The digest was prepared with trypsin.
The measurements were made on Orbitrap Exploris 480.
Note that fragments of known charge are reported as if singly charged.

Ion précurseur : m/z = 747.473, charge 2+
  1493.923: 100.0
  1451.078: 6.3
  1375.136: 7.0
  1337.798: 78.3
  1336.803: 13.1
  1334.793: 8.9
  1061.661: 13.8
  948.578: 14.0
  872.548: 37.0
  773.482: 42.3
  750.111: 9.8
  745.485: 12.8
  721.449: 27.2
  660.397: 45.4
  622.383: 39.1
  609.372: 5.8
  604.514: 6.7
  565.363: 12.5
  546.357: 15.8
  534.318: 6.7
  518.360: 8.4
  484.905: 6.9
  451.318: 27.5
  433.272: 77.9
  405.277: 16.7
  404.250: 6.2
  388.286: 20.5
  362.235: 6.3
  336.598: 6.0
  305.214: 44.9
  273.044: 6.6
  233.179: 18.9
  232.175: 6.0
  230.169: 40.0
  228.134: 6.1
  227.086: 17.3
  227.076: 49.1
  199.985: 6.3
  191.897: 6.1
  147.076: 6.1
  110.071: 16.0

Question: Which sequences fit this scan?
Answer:
1) [+304.2071]-QINIVGNK[+304.2071] [highly likely, 90%]

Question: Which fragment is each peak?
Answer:
228.134 → internal-IN
305.214 → tag ion
405.277 → a1
433.272 → b1
451.318 → y1
518.360 → a2
546.357 → b2
565.363 → y2
622.383 → y3
660.397 → b3
721.449 → y4
745.485 → a4
773.482 → b4
872.548 → b5
948.578 → y6
1061.661 → y7
1493.923 → precursor

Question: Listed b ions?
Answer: b1, b2, b3, b4 and b5.

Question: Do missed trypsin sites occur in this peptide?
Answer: None were missed.

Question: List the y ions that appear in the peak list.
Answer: y1, y2, y3, y4, y6 and y7.

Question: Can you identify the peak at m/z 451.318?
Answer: Peak m/z 451.318 -> y1: the last residue (K), charge 1+.